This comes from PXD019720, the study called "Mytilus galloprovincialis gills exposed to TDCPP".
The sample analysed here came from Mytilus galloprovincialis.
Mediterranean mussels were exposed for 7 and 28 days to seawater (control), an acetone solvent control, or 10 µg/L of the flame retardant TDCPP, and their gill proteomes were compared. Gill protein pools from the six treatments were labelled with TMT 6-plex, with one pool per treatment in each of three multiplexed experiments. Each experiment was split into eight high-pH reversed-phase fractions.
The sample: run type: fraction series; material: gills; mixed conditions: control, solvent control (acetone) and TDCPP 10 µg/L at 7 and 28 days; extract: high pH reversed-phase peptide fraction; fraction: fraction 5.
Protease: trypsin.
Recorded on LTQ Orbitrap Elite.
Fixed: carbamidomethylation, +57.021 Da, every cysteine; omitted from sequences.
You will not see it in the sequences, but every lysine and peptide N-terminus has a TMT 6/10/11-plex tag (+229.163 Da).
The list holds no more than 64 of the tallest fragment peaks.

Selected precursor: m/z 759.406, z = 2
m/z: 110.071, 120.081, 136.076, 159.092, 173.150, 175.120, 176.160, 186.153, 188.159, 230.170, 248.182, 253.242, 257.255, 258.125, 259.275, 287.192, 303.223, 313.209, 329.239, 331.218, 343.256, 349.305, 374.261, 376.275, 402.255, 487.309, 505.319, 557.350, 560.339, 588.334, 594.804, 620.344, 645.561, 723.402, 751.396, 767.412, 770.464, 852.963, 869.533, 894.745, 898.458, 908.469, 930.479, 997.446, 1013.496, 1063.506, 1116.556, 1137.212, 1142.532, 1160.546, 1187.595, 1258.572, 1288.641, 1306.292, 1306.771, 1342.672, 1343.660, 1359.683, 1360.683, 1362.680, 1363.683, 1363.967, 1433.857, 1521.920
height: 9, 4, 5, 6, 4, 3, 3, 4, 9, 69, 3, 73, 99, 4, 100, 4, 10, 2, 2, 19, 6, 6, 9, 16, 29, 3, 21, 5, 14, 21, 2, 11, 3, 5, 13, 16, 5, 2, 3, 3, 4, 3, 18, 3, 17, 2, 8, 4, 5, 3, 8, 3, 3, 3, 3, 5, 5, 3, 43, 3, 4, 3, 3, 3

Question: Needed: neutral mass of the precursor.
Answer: The value is 1516.797 Da, the product of (m/z − 1.00728) and 2.

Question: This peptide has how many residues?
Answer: 8 residues in total.

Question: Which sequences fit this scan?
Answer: {"TAWYFDEK": "near certain"}

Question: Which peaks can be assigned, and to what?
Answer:
376.275  y1
505.319  y2
620.344  y3
767.412  y4
930.479  y5
1116.556  y6
1187.595  y7
331.218  b1
402.255  b2
588.334  b3
751.396  b4
898.458  b5
1013.496  b6
1142.532  b7
487.309  y2-H2O
303.223  a1
374.261  a2
560.339  a3
723.402  a4
120.081  Imm-F
136.076  Imm-Y
159.092  Imm-W
230.170  cleaved tag

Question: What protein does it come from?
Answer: Eukaryotic translation initiation factor 2 subunit 1 (MGAL_10B055447, A0A8B6DKW8), residues 133 to 140.

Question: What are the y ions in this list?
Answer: y1, y2, y3, y4, y5, y6 and y7.

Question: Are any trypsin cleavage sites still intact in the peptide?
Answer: No.

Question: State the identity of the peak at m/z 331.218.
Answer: Ion b1 is the peak at m/z 331.218: the first residue (T), charge 1+.